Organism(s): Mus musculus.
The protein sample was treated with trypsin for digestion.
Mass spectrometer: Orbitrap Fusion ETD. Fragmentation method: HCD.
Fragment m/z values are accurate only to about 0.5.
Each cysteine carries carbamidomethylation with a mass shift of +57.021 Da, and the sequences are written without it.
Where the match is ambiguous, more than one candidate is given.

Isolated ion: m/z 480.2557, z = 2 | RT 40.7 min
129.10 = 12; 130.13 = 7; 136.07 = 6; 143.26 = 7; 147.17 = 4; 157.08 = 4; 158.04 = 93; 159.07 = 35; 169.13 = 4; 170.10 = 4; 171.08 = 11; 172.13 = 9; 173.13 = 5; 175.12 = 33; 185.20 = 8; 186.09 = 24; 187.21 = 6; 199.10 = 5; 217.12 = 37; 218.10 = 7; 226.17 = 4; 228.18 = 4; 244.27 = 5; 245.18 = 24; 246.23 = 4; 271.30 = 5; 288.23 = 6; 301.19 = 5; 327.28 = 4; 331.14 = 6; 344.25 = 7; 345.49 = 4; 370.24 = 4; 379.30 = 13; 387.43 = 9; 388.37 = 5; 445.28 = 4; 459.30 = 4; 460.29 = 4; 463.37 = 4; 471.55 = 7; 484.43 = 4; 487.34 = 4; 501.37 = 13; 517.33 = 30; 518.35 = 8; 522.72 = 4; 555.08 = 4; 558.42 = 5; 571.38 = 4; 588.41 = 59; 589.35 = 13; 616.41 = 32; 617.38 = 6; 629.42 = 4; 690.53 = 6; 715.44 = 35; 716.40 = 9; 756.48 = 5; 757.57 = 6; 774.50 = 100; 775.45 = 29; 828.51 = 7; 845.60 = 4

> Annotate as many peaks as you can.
[(157.08, "y1-H2O"), (158.04, "y1-NH3"), (175.12, "y1"), (226.17, "b2-H2O"), (244.27, "b2"), (370.24, "b4-H2O"), (459.30, "y4"), (501.37, "b5"), (558.42, "b6")]

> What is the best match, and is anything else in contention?
  DQSGLGARR - 98%

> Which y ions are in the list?
y1 and y4.

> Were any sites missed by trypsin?
Yes, 1; the enzyme did not cut after R8.